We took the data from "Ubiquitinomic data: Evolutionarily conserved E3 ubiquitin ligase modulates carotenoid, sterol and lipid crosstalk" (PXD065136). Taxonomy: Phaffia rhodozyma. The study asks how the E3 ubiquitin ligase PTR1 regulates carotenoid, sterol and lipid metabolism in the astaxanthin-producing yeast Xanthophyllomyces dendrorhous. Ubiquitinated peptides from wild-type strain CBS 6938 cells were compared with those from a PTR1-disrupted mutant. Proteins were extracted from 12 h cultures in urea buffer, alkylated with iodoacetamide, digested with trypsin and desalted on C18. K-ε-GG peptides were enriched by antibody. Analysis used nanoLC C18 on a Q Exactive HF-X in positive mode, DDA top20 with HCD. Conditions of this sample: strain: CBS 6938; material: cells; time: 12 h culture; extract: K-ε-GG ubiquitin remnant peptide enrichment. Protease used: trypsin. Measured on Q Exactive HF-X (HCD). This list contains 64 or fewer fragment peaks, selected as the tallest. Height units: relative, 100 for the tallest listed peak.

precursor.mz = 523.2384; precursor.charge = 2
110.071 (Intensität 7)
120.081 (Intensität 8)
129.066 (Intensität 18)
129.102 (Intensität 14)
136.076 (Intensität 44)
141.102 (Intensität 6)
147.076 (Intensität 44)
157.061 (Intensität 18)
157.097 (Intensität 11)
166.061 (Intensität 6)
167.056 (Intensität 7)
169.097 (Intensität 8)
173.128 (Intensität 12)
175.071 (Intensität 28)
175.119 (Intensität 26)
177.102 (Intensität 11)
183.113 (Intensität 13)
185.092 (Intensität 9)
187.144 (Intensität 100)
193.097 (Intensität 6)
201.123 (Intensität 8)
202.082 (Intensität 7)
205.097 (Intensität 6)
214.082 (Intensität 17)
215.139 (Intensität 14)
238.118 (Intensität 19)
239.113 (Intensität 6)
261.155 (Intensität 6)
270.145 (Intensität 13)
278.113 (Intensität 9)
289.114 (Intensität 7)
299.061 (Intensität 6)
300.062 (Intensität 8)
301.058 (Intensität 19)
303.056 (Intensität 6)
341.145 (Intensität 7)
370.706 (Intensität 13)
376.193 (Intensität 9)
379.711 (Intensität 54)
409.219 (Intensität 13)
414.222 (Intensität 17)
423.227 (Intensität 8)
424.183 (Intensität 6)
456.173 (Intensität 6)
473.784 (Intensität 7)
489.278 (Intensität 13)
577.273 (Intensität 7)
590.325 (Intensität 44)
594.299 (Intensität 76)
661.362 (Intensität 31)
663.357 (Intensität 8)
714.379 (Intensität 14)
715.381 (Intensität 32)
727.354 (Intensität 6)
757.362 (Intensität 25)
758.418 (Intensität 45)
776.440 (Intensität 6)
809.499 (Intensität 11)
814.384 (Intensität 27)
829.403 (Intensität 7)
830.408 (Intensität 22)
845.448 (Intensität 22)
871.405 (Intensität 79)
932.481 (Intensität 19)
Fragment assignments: {"y(1) +R": 175.119, "y(3) +SF": 409.219, "y(5) +AN": 594.299, "y(6) +Y": 757.362, "y(7) +G": 814.384, "y(8) +G": 871.405, "b(2) +SS": 175.071, "b(4) +GG": 289.114, "y(5)-NH3": 577.273, "b(2)-H2O": 157.061, "b(3)-H2O": 214.082, "a(2)": 147.076, "int SGG": 202.082, "int GGY": 278.113, "imm. F": 120.081, "imm. Y": 136.076}
Interpretation: SSGGYANSFR (prob. 0.99)
Elemental formula: C44H64N14O16; Mass error: -0.2 ppm; Cleavages seen: 6 of 9; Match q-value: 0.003; Protein match: mitochondrial processing peptidase (A0A0F7SIP6); Protein positions: 314-323; Precursor neutral mass: 1044.462 Da; Order not shown by the fragments: A6-N7, S8-F9